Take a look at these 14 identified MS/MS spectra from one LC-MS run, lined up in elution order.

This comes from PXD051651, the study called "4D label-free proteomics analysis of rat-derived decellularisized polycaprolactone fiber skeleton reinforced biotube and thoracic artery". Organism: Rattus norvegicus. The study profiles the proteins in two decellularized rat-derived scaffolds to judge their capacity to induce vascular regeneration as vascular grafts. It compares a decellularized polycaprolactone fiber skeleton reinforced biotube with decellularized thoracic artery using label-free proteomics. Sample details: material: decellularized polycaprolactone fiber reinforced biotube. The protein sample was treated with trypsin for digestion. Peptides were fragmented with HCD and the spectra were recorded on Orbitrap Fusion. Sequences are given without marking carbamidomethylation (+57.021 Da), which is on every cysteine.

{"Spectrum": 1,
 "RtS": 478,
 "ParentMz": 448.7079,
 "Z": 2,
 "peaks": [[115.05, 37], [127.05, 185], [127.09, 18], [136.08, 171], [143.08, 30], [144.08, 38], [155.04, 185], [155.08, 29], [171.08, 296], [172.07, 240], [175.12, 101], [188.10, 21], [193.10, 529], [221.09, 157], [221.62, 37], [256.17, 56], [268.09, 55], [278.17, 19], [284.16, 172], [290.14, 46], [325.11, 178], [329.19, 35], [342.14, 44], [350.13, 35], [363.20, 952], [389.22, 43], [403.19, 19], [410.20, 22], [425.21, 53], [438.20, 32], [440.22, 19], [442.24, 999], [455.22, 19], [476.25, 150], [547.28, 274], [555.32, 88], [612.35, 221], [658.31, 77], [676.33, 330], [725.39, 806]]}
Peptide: GYEASVDR [almost certain]
Share of listed intensity explained: 28%
Cleavages seen: 6 of 7
Organism: Rattus norvegicus
Order not shown by the fragments: G1-Y2
Ion assignments: 136.08 imm(Y), 175.12 y1, 193.10 a2, 221.09 b2, 290.14 y2, 350.13 b3, 389.22 y3, 476.25 y4, 547.28 y5, 658.31 y6-H2O, 676.33 y6

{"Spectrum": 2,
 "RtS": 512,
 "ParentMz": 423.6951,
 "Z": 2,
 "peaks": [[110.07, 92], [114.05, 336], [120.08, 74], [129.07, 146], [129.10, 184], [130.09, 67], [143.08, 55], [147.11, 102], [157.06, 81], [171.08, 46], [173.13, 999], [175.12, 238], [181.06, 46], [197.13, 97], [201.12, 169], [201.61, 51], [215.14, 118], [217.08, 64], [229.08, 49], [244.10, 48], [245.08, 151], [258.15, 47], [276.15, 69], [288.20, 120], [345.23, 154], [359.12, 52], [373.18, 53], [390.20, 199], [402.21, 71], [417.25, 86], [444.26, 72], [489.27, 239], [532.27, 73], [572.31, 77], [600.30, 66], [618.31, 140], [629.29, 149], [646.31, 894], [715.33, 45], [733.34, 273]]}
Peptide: (+42.01)-ADEVNEK [almost certain]
Share of listed intensity explained: 31%
Cleavages seen: 6 of 6
Order not shown by the fragments: none
Ion assignments: 114.05 b1, 129.10 y1-H2O, 130.09 y1-NH3, 147.11 y1, 229.08 b2, 258.15 y2-H2O, 276.15 y2, 373.18 y3-NH3, 390.20 y3, 489.27 y4, 600.30 y5-H2O, 618.31 y5, 715.33 y6-H2O, 733.34 y6

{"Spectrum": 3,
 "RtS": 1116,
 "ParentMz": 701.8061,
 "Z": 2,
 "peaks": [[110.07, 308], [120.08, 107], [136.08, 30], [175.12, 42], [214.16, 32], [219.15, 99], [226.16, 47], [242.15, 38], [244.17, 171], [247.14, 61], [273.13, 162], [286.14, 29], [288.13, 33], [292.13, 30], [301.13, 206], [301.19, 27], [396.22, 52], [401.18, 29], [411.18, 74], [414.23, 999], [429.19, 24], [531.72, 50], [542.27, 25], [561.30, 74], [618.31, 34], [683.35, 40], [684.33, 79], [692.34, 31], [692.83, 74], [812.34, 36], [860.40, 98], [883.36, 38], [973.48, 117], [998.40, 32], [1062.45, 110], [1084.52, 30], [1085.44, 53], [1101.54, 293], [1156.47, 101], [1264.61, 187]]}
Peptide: FVASDAGEYQCR [highly likely]
Share of listed intensity explained: 15%
Cleavages seen: 6 of 11
Organism: Rattus norvegicus
Order not shown by the fragments: F1-V2, G7-C11
Ion assignments: 120.08 imm(F), 136.08 imm(Y), 175.12 y1, 219.15 a2, 247.14 b2, 812.34 y6, 883.36 y7, 998.40 y8, 1085.44 y9, 1156.47 y10
Likely interfering peptide: HYQINQQWER, 2+, precursor 701.34. Ions: 301.13 b2, 429.19 b3, 542.27 b4, 860.40 y6, 973.48 y7, 1101.54 y8, 1264.61 y9

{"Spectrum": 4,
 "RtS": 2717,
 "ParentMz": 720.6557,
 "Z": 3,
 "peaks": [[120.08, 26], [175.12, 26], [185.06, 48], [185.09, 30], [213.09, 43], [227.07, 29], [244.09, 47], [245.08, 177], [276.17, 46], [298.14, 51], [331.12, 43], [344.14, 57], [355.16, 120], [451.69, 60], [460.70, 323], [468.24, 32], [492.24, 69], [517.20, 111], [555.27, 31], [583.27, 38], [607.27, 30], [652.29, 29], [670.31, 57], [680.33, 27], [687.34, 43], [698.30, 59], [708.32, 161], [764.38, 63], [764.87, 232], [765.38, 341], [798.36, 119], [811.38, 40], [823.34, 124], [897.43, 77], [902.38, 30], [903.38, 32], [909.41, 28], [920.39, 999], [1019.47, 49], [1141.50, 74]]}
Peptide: EDVPAADLSDQVPDTDSETR [almost certain]
Share of listed intensity explained: 70%
Cleavages seen: 13 of 19
Organism: Rattus norvegicus
Order not shown by the fragments: E1-D2, P4-A6, S9-Q11, S17-E18
Ion assignments: 175.12 y1, 185.09 internal PD-CO, 213.09 internal PD, 227.07 b2-H2O, 244.09 internal DQ, 245.08 b2, 276.17 y2, 331.12 internal SDQ, 344.14 b3, 355.16 internal PAAD, 451.69 y8-H2O^2, 460.70 y8^2, 468.24 internal PAADL, 492.24 y4, 555.27 a6, 583.27 b6, 607.27 y5, 670.31 a7, 698.30 b7, 708.32 y6, 811.38 b8, 823.34 y7, 902.38 y8-H2O, 903.38 y8-NH3, 920.39 y8, 1019.47 y9, 1141.50 b11

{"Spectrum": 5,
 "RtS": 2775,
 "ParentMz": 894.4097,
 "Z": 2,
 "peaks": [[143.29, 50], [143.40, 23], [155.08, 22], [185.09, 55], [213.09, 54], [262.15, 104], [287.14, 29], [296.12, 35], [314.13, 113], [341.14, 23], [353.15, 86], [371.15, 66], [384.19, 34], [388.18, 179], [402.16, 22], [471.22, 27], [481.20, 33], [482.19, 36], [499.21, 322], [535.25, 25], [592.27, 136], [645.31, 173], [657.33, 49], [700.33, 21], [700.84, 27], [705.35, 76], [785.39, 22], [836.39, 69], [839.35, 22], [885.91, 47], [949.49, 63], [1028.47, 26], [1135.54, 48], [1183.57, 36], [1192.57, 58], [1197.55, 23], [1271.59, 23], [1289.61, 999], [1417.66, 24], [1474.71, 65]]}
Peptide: DPTGQPGGELMLGGTDSR [highly likely]
Share of listed intensity explained: 86%
Cleavages seen: 12 of 17
Organism: Rattus norvegicus
Order not shown by the fragments: D1-P2, G8-E9, G14-D16, S17-R18
Ion assignments: 155.08 internal PG, 185.09 a2, 213.09 b2, 262.15 y2, 287.14 internal TGQ, 296.12 b3-H2O, 314.13 b3, 353.15 b4-H2O, 371.15 b4, 384.19 internal PTGQ, 471.22 a5, 481.20 b5-H2O, 482.19 b5-NH3, 499.21 b5, 535.25 y5, 592.27 y6, 645.31 y13^2, 700.33 y14-H2O^2, 700.84 y14-H2O^2 isotope, 705.35 y7, 836.39 y8, 839.35 b9, 885.91 precursor-NH3^2, 949.49 y9, 1135.54 y11, 1192.57 y12, 1271.59 y13-H2O, 1289.61 y13, 1417.66 y14, 1474.71 y15

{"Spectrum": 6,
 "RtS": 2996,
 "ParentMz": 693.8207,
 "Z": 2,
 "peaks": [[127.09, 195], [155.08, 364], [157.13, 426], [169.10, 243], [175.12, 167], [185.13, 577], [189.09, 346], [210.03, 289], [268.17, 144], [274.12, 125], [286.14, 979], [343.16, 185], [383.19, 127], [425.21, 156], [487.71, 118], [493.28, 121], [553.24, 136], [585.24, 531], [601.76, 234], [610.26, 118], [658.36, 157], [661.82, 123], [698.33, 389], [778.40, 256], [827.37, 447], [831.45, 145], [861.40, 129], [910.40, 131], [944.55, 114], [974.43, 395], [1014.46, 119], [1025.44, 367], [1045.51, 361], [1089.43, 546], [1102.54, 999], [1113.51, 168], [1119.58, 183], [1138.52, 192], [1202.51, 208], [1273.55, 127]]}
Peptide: LALDM(+15.99)EICSYR [almost certain]
Share of listed intensity explained: 43%
Cleavages seen: 9 of 10
Organism: Rattus norvegicus
Order not shown by the fragments: S9-Y10
Ion assignments: 157.13 a2, 175.12 y1, 185.13 b2, 425.21 y3, 487.71 y7^2, 585.24 y4, 601.76 y9^2, 661.82 precursor-CH4SO^2, 698.33 y5, 827.37 y6, 910.40 y7-CH4SO, 1025.44 y8-CH4SO, 1089.43 y8, 1138.52 y9-CH4SO, 1202.51 y9, 1273.55 y10

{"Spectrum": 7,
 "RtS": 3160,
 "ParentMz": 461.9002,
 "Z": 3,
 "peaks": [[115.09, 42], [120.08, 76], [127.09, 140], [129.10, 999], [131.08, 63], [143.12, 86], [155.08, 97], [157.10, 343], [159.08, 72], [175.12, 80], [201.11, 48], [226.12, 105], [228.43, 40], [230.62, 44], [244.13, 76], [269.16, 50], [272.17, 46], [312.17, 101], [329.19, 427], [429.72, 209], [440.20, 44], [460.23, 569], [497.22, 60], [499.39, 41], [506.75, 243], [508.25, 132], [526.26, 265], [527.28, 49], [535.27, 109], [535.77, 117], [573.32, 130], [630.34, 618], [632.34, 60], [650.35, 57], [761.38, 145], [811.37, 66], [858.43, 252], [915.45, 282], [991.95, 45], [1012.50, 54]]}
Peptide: GVSAGPGPMGLMGPR [almost certain]
Share of listed intensity explained: 90%
Cleavages seen: 13 of 14
Organism: Rattus norvegicus
Order not shown by the fragments: G1-V2
Ion assignments: 127.09 internal GP-CO, 129.10 a2, 131.08 internal SA-CO, 155.08 internal GP, 157.10 b2, 159.08 internal SA, 175.12 y1, 226.12 b3-H2O, 230.62 y4^2, 244.13 b3, 272.17 y2, 312.17 y3-NH3, 329.19 y3, 429.72 y8^2, 440.20 internal PGPMG, 460.23 y4, 506.75 y10^2, 508.25 b7-H2O, 526.26 b7, 535.27 y11^2, 535.77 y11^2 isotope, 573.32 y5, 630.34 y6, 761.38 y7, 811.37 b10, 858.43 y8, 915.45 y9, 1012.50 y10

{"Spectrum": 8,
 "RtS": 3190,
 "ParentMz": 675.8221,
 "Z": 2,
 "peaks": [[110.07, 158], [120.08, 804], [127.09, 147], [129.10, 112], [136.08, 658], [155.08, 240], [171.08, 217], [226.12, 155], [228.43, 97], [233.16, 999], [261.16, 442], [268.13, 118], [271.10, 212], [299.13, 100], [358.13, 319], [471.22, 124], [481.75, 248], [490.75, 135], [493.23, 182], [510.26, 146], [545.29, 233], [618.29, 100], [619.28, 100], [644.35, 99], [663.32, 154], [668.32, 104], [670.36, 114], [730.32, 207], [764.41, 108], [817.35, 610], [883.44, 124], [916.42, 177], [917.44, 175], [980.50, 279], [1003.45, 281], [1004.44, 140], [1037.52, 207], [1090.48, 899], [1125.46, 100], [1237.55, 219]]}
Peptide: IFSSVSMQLSHD [almost certain]
Share of listed intensity explained: 55%
Cleavages seen: 9 of 11
Organism: Rattus norvegicus
Order not shown by the fragments: M7-Q8, H11-D12
Ion assignments: 110.07 imm(H), 120.08 imm(F), 233.16 a2, 261.16 b2, 271.10 y2, 358.13 y3, 471.22 y4, 619.28 y11^2, 730.32 y6, 817.35 y7, 916.42 y8, 1003.45 y9, 1090.48 y10, 1237.55 y11

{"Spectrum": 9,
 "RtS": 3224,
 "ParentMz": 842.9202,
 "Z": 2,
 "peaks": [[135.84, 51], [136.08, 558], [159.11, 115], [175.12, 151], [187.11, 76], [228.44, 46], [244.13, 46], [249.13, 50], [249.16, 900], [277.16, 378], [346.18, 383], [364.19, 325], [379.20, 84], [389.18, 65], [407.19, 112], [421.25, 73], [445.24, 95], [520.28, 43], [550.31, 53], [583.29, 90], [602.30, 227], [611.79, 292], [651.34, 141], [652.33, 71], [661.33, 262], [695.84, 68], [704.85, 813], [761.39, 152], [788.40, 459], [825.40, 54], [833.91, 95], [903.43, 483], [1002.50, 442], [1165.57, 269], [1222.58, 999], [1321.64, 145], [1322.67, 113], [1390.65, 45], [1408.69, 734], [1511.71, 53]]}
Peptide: YISVGYVDHTEFVR [almost certain]
Share of listed intensity explained: 92%
Cleavages seen: 12 of 13
Order not shown by the fragments: F12-V13
Ion assignments: 136.08 imm(Y), 159.11 internal SV-CO, 175.12 y1, 187.11 internal SV, 244.13 internal SVG, 249.16 a2, 277.16 b2, 346.18 b3-H2O, 364.19 b3, 407.19 internal SVGY, 421.25 y3, 445.24 b4-H2O, 520.28 b5, 550.31 y4, 583.29 y9^2, 611.79 y10^2, 651.34 y5, 652.33 y11-H2O^2, 661.33 y11^2, 695.84 y12-H2O^2, 704.85 y12^2, 761.39 y13^2, 788.40 y6, 833.91 precursor-H2O^2, 903.43 y7, 1002.50 y8, 1165.57 y9, 1222.58 y10, 1321.64 y11, 1408.69 y12

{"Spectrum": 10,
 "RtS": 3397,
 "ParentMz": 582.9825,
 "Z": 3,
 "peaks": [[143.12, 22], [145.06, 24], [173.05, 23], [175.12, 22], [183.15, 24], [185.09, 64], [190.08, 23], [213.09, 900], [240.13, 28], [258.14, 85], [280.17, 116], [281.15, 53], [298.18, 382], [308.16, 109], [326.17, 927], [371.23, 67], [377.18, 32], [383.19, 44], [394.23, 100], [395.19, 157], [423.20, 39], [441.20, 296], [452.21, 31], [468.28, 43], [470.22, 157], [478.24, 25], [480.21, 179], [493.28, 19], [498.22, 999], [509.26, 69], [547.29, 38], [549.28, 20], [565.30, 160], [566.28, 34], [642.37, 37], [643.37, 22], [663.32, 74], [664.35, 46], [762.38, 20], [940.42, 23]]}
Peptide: FRPLQLETVNATMAR [highly likely]
Share of listed intensity explained: 4%
Cleavages seen: 6 of 14
Organism: Rattus norvegicus
Order not shown by the fragments: F1-Q5, L6-T8, T12-A14
Ion assignments: 175.12 y1, 478.24 y4, 493.28 b8^2, 549.28 y5, 642.37 b5, 663.32 y6

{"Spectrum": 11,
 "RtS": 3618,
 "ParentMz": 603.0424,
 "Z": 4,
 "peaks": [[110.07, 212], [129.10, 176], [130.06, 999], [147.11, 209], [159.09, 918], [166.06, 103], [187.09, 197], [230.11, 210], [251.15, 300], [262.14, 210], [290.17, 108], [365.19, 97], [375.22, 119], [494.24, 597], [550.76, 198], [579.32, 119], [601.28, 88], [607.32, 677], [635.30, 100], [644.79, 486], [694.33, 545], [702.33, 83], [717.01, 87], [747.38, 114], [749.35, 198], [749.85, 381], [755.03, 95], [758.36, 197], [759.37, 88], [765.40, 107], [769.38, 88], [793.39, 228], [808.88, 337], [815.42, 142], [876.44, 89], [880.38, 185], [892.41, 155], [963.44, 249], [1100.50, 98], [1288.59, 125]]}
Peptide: IHNEIWTQVSTHAEQMELDK [almost certain]
Share of listed intensity explained: 77%
Cleavages seen: 16 of 19
Organism: Rattus norvegicus
Order not shown by the fragments: I1-H2, E14-Q15, M16-E17
Ion assignments: 110.07 imm(H), 129.10 y1-H2O, 147.11 y1, 159.09 imm(W), 230.11 internal TQ, 251.15 b2, 262.14 y2, 365.19 b3, 375.22 y3, 494.24 b4, 550.76 y9^2, 579.32 a5, 601.28 y10^2, 607.32 b5, 635.30 y5, 644.79 y11^2, 694.33 y12^2, 749.35 y13-H2O^2, 749.85 y13-NH3^2, 758.36 y13^2, 759.37 b13^2, 765.40 a6, 793.39 b6, 808.88 y14^2, 876.44 b7-H2O, 892.41 y7, 963.44 y8, 1100.50 y9, 1288.59 y11

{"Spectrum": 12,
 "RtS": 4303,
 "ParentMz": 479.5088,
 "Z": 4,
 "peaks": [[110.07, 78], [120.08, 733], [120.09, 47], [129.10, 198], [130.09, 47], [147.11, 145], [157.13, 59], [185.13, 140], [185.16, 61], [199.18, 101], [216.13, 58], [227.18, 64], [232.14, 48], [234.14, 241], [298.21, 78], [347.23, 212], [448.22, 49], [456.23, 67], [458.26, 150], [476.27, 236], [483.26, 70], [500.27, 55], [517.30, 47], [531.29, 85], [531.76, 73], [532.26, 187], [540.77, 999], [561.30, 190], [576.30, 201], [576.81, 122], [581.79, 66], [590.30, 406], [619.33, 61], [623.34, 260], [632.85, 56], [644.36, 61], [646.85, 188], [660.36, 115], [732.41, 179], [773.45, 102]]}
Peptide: KLEEQSLHDVLFELSK [almost certain]
Share of listed intensity explained: 73%
Cleavages seen: 9 of 15
Order not shown by the fragments: K1-E4, Q5-H8
Ion assignments: 110.07 imm(H), 120.08 imm(F), 129.10 y1-H2O, 130.09 y1-NH3, 147.11 y1, 216.13 y2-H2O, 234.14 y2, 347.23 y3, 458.26 y4-H2O, 476.27 y4, 483.26 b8^2, 500.27 b4, 531.76 b9-H2O^2, 532.26 b9-NH3^2, 540.77 b9^2, 561.30 b14^3, 581.79 b10-NH3^2, 590.30 b10^2, 623.34 y5, 646.85 b11^2

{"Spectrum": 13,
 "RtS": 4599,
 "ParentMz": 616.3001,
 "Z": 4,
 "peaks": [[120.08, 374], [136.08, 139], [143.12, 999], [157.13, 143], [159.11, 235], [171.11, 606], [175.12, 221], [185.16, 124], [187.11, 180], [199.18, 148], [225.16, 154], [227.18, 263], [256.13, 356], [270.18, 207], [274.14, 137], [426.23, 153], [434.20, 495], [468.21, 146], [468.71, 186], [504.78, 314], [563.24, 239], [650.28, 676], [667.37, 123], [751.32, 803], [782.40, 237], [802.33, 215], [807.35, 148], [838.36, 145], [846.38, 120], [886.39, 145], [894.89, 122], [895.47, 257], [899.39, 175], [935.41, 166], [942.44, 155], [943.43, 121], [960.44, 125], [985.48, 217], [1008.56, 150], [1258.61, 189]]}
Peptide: GLVSSVIDGFHITSNPSTSESGDR [highly likely]
Share of listed intensity explained: 64%
Cleavages seen: 11 of 23
Organism: Rattus norvegicus
Order not shown by the fragments: G1-L2, S4-V6, I7-D8, G9-N15, S21-D23
Ion assignments: 120.08 imm(F), 143.12 a2, 159.11 internal VS-CO, 171.11 b2, 175.12 y1, 187.11 internal VS, 256.13 internal VSS-H2O, 270.18 b3, 274.14 internal VSS, 426.23 b5-H2O, 434.20 y4, 468.21 y9^2, 563.24 y5, 650.28 y6, 751.32 y7, 838.36 y8, 846.38 y16^2, 894.89 y17-H2O^2, 935.41 y9, 960.44 y18^2

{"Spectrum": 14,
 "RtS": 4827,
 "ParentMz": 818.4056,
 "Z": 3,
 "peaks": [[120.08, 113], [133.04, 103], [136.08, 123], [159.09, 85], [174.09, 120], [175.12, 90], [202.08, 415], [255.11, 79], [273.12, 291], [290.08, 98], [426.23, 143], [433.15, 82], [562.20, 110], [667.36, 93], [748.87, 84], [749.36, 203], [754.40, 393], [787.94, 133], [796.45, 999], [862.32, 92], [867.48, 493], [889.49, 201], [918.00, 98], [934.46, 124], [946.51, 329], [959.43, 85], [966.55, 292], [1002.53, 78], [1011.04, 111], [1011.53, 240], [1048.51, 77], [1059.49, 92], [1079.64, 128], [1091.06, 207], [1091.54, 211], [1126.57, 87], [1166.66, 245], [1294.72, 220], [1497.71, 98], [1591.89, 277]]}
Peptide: NSACEGGWPSLQSLVLSQNHLR [almost certain]
Share of listed intensity explained: 79%
Cleavages seen: 15 of 21
Organism: Rattus norvegicus
Order not shown by the fragments: N1-S2, P9-L11, Q18-L21
Ion assignments: 133.04 imm(C(cam)), 159.09 imm(W), 174.09 a2, 175.12 y1, 202.08 b2, 255.11 b3-H2O, 273.12 b3, 290.08 internal CE, 426.23 internal PSLQ, 433.15 b4, 667.36 y5, 754.40 y6, 787.94 y14-NH3^2, 796.45 y14^2, 862.32 b8, 867.48 y7, 889.49 y15^2, 918.00 y16^2, 946.51 y17^2, 966.55 y8, 1002.53 y18-NH3^2, 1011.04 y18^2, 1079.64 y9, 1091.06 y19^2, 1126.57 y20^2, 1166.66 y10, 1294.72 y11, 1591.89 y14